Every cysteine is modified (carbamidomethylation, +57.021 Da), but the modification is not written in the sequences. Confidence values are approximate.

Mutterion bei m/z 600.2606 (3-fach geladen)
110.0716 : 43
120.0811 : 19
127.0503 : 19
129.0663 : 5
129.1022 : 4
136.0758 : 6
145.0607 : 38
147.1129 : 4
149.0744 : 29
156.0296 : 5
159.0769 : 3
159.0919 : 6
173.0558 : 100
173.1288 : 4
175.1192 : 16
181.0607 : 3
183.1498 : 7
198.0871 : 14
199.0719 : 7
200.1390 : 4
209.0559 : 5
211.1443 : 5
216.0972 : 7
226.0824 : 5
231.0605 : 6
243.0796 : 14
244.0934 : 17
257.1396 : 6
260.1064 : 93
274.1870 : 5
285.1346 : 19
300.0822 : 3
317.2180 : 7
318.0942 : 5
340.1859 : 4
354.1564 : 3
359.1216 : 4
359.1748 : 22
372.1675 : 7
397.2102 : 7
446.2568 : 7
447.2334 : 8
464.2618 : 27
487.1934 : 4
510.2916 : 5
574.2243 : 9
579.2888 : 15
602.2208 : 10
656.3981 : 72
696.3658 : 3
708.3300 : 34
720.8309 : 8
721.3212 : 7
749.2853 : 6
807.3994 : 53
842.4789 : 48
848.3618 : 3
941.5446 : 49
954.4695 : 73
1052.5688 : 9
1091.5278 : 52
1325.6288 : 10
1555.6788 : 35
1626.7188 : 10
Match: DGADDSFHFVEDW(+3.99)VR (confidence 0.90)
PTMs: oxidation to kynurenine on W13; Elemental formula: C79H107N21O28; Monoisotopic mass: 1797.7594 Da; Precursor mass error: +0.3 ppm; Species: Brachypodium distachyon; Precursor neutral mass: 1797.760 Da; Order taken from the database: D1-G2, S6-F7
Ion assignments:
mz,ion
175.1192,y1+
274.1870,y2+
464.2618,y3+
579.2888,y4+
708.3300,y5+
807.3994,y6+
954.4695,y7+
1091.5278,y8+
1325.6288,y10+
720.8309,y11++
1555.6788,y12+
1626.7188,y13+
173.0558,b2+
244.0934,b3+
359.1216,b4+
447.2334,y3-NH3+
226.0824,b3-H2O+
145.0607,a2+
216.0972,a3+
129.0663,internal GA
231.0605,internal DD
257.1396,internal FH-CO
285.1346,internal FH
300.0822,internal DDS-H2O
318.0942,internal DDS
354.1564,internal SFH-H2O
372.1675,internal SFH
487.1934,internal DSFH
110.0716,imm. H
120.0811,imm. F
159.0919,imm. W

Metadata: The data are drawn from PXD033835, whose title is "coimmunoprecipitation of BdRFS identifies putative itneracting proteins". Organism: Brachypodium distachyon. Recorded for this sample: material: leaf; health: healthy; extract: co-immunoprecipitation eluate, in-gel trypsin digest. The digest was prepared with trypsin. Instrument = Q Exactive HF. Multiply charged fragments may be listed at their singly charged m/z, since the data were charge-deconvoluted.